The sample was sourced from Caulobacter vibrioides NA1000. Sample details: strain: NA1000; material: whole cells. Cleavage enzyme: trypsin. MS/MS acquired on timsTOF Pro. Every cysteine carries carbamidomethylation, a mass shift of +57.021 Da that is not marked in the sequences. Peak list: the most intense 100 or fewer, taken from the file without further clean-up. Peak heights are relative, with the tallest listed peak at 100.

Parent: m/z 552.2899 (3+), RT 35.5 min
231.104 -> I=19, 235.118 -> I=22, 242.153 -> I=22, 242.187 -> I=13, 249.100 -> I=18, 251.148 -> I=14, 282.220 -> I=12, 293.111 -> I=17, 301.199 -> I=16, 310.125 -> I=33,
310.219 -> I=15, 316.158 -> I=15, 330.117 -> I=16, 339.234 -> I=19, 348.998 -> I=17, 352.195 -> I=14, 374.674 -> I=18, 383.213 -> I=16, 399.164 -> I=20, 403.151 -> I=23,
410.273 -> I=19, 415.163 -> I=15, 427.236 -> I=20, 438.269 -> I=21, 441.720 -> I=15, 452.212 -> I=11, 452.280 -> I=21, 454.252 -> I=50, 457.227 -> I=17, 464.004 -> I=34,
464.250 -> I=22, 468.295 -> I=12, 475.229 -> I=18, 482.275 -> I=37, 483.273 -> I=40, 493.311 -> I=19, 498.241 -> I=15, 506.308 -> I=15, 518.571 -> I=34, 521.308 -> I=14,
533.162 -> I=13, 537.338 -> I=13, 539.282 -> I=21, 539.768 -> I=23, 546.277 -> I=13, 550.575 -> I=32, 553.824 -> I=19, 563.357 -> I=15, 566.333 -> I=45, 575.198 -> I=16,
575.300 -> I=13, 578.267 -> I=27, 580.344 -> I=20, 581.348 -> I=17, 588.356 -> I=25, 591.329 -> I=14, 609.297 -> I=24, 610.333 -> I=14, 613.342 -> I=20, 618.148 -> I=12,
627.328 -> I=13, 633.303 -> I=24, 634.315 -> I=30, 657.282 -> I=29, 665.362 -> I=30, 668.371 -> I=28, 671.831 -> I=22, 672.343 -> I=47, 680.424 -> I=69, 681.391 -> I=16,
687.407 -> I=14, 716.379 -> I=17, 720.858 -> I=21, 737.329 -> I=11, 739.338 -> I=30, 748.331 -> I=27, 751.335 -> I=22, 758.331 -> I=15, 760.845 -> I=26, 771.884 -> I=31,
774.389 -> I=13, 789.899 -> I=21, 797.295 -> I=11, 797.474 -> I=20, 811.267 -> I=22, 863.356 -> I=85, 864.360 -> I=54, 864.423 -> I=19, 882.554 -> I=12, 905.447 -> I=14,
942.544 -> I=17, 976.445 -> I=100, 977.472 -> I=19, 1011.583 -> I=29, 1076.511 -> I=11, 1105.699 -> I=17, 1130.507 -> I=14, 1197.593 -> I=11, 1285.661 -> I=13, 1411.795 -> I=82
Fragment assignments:
y4 546.28
y5 633.30
y6 748.33
y6++ 374.67
y7 863.36
y8 976.45
y11 1285.66
y12++ 671.83
b3 242.15
b7 580.34
y11-H2O++ 634.32
b5-H2O 352.20
y7 iso1 864.36
Top hit: IGAAGPIVIDN[+0.9840]SSHFR
Confidence in the match: 0.99
Chemical formula: C73H115N21O23
Intensity explained: 19%
Observed mass: 1653.848 Da
Order not shown by the fragments: I1-A3, P6-I7, S13-R16